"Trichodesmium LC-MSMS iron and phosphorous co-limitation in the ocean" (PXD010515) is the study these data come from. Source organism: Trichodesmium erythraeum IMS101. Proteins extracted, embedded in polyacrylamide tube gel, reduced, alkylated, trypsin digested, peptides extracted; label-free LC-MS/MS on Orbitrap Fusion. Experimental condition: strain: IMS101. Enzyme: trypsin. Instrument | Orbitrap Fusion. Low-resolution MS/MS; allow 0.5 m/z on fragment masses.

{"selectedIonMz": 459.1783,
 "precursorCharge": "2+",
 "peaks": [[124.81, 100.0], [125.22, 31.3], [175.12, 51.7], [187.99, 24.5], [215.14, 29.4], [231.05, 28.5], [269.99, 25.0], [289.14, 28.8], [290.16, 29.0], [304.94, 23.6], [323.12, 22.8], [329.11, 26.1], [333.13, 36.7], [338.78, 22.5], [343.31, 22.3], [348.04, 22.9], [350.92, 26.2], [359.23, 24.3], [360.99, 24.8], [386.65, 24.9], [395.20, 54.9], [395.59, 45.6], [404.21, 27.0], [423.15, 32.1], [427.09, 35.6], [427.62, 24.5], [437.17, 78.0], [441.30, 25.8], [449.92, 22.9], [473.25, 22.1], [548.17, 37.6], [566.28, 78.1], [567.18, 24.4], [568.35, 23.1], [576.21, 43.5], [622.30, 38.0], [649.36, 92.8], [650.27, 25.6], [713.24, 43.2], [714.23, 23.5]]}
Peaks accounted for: y1 at 175.12 | y2 at 290.16 | y3 at 437.17 | y4 at 566.28 | y5 at 713.24 | y4 M+1 at 567.18 | y5 M+1 at 714.23
Match: GM(+15.99)M(+15.99)EFDR (0.99)
Molecular formula: C36H56N10O14S2; Explained intensity: 23%; Bond coverage: 5 of 6; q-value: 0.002; Protein: Large ribosomal subunit protein uL1 (rplA, Q119S7); Position in protein: 107-113; Taxon: Trichodesmium erythraeum; Order not shown by the fragments: G1-M2